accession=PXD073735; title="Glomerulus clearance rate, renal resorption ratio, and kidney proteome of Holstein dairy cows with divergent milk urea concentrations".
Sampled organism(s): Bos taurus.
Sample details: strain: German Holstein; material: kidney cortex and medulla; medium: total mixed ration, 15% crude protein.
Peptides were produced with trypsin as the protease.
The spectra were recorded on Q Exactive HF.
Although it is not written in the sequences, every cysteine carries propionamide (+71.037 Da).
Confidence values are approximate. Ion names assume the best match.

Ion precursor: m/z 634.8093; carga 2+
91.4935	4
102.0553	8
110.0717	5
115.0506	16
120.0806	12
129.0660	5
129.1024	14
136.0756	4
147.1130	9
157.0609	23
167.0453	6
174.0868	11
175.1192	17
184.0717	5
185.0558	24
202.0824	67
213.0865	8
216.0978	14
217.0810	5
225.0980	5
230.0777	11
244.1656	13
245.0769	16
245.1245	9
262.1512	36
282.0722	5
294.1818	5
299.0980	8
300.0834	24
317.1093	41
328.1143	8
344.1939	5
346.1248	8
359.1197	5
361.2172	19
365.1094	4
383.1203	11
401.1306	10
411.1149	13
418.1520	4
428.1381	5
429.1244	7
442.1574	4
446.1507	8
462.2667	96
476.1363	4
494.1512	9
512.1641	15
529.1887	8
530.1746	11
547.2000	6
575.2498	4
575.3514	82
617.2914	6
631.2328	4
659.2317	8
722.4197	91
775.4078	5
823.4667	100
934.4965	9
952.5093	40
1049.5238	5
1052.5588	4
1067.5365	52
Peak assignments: {"y1 +R": 175.1192, "y2 +S": 262.1512, "y3 +V": 361.2172, "y4 +T": 462.2667, "y5 +I": 575.3514, "y6 +F": 722.4197, "y7 +T": 823.4667, "y8 +E": 952.5093, "y9 +D": 1067.5365, "b2 +SN": 202.0824, "b3 +D": 317.1093, "b4 +E": 446.1507, "b5 +T": 547.2000, "y2-NH3": 245.1245, "y3-NH3": 344.1939, "y8-H2O": 934.4965, "y9-H2O": 1049.5238, "b2-H2O": 184.0717, "b2-NH3": 185.0558, "b3-H2O": 299.0980, "b3-NH3": 300.0834, "b4-H2O": 428.1381, "b4-NH3": 429.1244, "b5-H2O": 529.1887, "b5-NH3": 530.1746, "a2": 174.0868, "internal-DE-CO": 217.0810, "internal-ND": 230.0777, "internal-DE": 245.0769, "internal-DET-H2O": 328.1143, "internal-DET": 346.1248, "internal-NDE": 359.1197, "imm. E": 102.0553, "imm. F": 120.0806}
Assignment: SNDETFITVSR
Reliability: secure, 99%
Modifications: none
Bond coverage: 9 of 10
Protein's organism: Bos taurus
Stretches of unproven order: S1-N2